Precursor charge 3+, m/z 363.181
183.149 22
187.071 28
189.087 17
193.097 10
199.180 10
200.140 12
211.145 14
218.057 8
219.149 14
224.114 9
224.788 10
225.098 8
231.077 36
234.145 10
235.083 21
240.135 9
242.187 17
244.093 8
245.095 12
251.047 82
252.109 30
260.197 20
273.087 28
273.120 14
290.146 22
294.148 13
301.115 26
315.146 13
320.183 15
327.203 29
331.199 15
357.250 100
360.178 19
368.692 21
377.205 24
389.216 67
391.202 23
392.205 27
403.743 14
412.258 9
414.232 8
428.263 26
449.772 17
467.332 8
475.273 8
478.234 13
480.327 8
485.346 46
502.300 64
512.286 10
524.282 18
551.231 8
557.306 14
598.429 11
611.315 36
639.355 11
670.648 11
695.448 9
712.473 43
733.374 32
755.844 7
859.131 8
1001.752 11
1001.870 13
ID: NGYNHIVDR (confidence 0.99)
Mods: none
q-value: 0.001
Source protein: 60S ribosome subunit biogenesis protein NOP8 (NOP8, Q08287)
Order not fixed by the main ion series: N1-Y3, D8-R9
Assigned peaks:
ion	m/z
y2-NH3	273.12
y2	290.15
y5++	320.18
y6-NH3++	368.69
y6++	377.21
y3	389.22
y4	502.30
y5	639.36

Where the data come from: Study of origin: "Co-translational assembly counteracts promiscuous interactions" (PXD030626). The sample originates from Saccharomyces cerevisiae. Sample conditions: material: affinity pull-down eluate. Peptides were generated by digestion with trypsin. The spectra were recorded on Orbitrap Fusion Lumos. Note that fragments of known charge are reported as if singly charged.